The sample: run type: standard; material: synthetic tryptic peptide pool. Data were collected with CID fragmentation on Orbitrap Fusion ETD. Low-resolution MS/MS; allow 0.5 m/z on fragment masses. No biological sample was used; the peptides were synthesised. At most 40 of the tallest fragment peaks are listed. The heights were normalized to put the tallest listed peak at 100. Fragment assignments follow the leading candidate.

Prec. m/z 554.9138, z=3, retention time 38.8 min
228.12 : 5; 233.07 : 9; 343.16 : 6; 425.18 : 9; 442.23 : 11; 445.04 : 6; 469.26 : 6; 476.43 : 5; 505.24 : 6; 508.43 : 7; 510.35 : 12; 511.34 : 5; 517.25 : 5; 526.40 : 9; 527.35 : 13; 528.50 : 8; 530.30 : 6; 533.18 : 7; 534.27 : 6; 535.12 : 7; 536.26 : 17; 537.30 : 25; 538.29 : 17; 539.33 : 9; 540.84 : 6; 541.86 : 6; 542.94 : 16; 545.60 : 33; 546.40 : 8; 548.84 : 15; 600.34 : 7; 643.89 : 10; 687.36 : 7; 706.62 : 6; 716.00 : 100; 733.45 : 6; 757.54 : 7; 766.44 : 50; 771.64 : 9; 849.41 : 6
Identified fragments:
y4+ 425.18
y10++ 600.34
y11++ +S 643.89
y12++ +S 687.36
y13++ +G 716.00
y14++ +T 766.44
b2+ +MT 233.07
Putative peptide: MTGSSVFDYIHPGDH (confidence 90%)
PTMs: none
Molecular formula: C73H103N19O24S
Precursor neutral mass: 1661.720 Da
Termini: one end was not made by the enzyme
Order not shown by the fragments: V6-H11, P12-H15